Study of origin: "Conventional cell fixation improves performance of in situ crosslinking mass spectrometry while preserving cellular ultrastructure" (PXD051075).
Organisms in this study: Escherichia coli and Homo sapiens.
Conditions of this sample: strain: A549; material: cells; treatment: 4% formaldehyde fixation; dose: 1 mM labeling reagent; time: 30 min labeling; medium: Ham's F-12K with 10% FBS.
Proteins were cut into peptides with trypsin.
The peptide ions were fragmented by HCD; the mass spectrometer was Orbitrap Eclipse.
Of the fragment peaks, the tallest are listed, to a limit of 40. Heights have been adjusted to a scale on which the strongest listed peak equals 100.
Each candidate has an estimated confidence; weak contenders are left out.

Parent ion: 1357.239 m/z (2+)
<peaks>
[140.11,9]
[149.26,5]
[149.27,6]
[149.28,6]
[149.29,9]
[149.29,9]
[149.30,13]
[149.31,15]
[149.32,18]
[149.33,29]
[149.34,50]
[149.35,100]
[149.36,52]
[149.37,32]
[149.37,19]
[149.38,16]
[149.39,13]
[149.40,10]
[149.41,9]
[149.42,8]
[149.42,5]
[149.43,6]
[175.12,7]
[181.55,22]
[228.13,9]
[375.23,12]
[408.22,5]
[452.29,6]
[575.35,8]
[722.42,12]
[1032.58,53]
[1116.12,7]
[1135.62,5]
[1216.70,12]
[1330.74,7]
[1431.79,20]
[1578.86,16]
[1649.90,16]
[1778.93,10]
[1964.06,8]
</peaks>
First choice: VQAQGPGLK(prop)EAFTNK(prop)PNVFTVVTR, probability 80%
Precursor neutral mass: 2712.463 Da
Ion assignments:
<peaks>
[140.11,9] <none>
[149.26,5] <none>
[149.27,6] <none>
[149.28,6] <none>
[149.29,9] <none>
[149.29,9] <none>
[149.30,13] <none>
[149.31,15] <none>
[149.32,18] <none>
[149.33,29] <none>
[149.34,50] <none>
[149.35,100] <none>
[149.36,52] <none>
[149.37,32] <none>
[149.37,19] <none>
[149.38,16] <none>
[149.39,13] <none>
[149.40,10] <none>
[149.41,9] <none>
[149.42,8] <none>
[149.42,5] <none>
[149.43,6] <none>
[175.12,7] <y1>
[181.55,22] <none>
[228.13,9] <b2>
[375.23,12] <y3>
[408.22,5] <none>
[452.29,6] <internal PGLK(prop)>
[575.35,8] <y5>
[722.42,12] <y6>
[1032.58,53] <y9>
[1116.12,7] <none>
[1135.62,5] <b11>
[1216.70,12] <y10>
[1330.74,7] <y11>
[1431.79,20] <y12>
[1578.86,16] <y13>
[1649.90,16] <y14>
[1778.93,10] <b16>
[1964.06,8] <none>
</peaks>